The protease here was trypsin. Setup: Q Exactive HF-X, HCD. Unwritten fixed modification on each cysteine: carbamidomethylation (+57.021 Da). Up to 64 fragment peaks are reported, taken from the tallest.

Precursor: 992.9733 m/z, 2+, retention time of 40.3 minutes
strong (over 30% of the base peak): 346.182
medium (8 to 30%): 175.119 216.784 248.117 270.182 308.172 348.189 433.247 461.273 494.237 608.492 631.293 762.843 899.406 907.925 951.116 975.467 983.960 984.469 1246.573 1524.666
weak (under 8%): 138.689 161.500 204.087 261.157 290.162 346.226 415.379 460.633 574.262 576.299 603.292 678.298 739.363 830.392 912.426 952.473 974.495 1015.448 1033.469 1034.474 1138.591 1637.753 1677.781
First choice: unidentified